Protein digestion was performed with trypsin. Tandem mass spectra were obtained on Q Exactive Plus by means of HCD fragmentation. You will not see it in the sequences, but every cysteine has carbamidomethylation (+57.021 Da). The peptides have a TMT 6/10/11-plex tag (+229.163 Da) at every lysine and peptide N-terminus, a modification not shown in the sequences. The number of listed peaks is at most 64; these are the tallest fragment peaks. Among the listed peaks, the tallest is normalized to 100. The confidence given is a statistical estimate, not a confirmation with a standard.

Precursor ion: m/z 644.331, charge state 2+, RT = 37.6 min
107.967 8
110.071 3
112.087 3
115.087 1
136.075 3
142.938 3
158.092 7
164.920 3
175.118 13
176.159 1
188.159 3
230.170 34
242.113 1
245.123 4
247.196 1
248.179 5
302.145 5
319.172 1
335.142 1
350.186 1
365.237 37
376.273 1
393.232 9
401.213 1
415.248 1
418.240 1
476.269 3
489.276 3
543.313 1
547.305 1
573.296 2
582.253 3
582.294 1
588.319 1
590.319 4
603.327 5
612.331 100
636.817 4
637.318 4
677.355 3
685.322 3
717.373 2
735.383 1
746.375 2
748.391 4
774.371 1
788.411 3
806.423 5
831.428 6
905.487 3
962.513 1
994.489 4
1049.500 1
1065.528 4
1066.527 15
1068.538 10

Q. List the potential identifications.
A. YM[+15.9949]ASTAVGSR
Match confidence: firm

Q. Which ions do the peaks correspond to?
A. 612.331 [precursor-CH4SO(2+)], 365.237 [a1], 230.170 [intact tag], 175.118 [y1], 393.232 [b1], 158.092 [y1-NH3], 831.428 [y9-CH4SO], 302.145 [y3-NH3], 806.423 [b6-CH4SO], 590.319 [y6], 245.123 [y2-NH3], 748.391 [y8], 905.487 [b7-CH4SO], 489.276 [y5], 136.075 [Y immonium], 677.355 [y7], 476.269 [b2-CH4SO], 112.087 [R-NH3 immonium], 573.296 [y6-NH3], 962.513 [b8-CH4SO], 401.213 [y4-NH3], 418.240 [y4], 735.383 [b5-CH4SO], 319.172 [y3], 547.305 [b3-CH4SO]

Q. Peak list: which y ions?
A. y1, y3, y4, y5, y6, y7 and y8.